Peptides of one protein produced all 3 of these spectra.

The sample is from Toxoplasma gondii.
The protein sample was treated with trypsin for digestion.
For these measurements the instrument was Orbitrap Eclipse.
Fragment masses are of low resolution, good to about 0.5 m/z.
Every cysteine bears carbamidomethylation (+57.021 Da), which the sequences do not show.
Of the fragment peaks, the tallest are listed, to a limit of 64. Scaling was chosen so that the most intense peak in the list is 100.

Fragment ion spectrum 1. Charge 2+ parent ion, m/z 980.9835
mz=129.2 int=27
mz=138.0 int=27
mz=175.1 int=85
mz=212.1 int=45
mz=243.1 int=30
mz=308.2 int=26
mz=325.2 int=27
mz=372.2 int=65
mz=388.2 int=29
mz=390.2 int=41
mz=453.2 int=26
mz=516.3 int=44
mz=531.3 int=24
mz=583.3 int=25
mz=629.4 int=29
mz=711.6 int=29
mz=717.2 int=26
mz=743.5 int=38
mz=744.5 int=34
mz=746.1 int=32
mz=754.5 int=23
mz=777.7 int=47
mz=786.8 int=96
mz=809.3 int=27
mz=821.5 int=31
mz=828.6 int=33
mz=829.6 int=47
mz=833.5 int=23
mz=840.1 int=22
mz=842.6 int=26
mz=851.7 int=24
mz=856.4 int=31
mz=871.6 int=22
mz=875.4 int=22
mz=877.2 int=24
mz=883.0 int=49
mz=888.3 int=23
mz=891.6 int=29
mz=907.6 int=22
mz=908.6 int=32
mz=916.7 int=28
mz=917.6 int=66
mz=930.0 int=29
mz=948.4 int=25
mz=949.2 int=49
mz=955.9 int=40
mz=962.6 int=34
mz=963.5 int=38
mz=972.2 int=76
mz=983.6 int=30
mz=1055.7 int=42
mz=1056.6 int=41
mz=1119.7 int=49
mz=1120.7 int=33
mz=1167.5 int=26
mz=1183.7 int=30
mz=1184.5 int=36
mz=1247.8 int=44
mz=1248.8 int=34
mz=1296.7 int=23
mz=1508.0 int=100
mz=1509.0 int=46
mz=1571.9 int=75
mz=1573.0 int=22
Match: ELM[+15.9949]PNLQTM[+15.9949]QNLQNVR (firm, 99%)
Ions assigned: y1 (175.1), b2 (243.1), b3-H2O (372.2), y3 (388.2), b3 (390.2), y4 (516.3), b5-H2O (583.3), y5 (629.4), y6 (743.5), y13 2+ (786.8), b7 (842.6), y7 (871.6), y15-H2O 2+ (907.6), y15 2+ (916.7), p-H2O 2+ (972.2), y9 (1119.7), y9 iso1 (1120.7), y10 (1247.8), y10 iso1 (1248.8), y13 (1571.9), y13 iso1 (1573.0)

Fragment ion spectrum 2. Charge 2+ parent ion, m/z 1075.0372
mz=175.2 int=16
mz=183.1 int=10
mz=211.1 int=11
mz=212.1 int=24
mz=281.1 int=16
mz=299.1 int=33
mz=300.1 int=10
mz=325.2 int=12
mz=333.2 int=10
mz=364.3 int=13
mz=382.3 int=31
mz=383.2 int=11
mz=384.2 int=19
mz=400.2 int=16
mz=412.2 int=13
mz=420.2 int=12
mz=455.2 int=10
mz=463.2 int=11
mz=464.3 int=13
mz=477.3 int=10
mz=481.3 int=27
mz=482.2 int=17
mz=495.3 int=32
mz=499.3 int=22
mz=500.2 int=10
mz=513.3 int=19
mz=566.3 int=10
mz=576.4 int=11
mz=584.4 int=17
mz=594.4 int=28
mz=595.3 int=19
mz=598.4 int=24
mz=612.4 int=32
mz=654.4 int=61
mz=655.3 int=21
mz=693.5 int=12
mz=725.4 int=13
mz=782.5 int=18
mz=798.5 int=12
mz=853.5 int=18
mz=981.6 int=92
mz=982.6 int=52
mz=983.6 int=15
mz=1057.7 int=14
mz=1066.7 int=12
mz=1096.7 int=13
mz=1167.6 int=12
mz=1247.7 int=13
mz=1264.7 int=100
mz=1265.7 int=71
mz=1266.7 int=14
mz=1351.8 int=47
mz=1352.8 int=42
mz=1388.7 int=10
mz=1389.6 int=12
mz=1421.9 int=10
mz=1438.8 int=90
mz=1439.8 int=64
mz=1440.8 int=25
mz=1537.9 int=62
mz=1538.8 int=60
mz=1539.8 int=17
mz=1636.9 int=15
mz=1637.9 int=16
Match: LPNSTVVSSPADGAAGAPHSGTR (firm, 99%)
Ions assigned: y1 (175.2), a2 (183.1), b2 (211.1), b3 (325.2), y3 (333.2), b4 (412.2), y4 (420.2), b5-H2O (495.3), b5 (513.3), y13 2+ or a6 (584.4), b6-H2O (594.4), b6 (612.4), y6 (654.4), y6 iso1 (655.3), b7-H2O (693.5), y7 (725.4), y8 (782.5), b8 (798.5), y9 (853.5), y11 (981.6), y12 (1096.7), y13 (1167.6), y14-NH3 (1247.7), y14 (1264.7), y14 iso1 (1265.7), y15 (1351.8), y15 iso1 (1352.8), y16 (1438.8), y16 iso1 (1439.8), y17 (1537.9), y17 iso1 (1538.8), y18 (1636.9), y18 iso1 (1637.9)

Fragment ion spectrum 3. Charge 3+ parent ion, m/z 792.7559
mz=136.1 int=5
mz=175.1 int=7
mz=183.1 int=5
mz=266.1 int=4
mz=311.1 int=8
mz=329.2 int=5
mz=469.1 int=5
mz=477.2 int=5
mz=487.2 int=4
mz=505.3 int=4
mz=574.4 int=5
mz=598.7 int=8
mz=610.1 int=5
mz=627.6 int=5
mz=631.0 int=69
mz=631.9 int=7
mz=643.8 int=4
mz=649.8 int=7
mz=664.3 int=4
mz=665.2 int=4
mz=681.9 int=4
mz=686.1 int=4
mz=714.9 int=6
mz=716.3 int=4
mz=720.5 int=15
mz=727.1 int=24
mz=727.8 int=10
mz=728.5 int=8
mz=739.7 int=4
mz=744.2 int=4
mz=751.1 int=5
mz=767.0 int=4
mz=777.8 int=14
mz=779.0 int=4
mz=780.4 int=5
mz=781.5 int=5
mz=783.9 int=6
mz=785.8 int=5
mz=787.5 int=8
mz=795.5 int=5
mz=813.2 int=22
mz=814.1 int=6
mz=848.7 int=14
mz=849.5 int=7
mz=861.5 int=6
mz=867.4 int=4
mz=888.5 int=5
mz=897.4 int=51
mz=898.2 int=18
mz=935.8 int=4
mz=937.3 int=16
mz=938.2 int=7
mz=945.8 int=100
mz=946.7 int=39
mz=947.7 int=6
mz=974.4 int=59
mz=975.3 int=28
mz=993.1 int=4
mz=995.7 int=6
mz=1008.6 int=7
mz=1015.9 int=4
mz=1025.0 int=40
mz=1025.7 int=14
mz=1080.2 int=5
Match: EAQTGPPAATPHAPVRPAGPLGAGR (firm, 99%)
Ions assigned: y1 (175.1), b2-H2O (183.1), b3-H2O (311.1), b3 (329.2), b5 (487.2), y12 2+ (574.4), y19 3+ (598.7), y20 3+ (631.0), y23-H2O 3+ or y23-NH3 3+ (720.5), y15 2+ (727.1), y16 2+ (777.8), y9 (795.5), y17 2+ (813.2), y18 2+ (848.7), y19 2+ (897.4), y20 2+ (945.8), y21 2+ (974.4), y22 2+ (1025.0)

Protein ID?
Helicase associated domain (Ha2) protein (TGME49_318440, A0A125YMN8).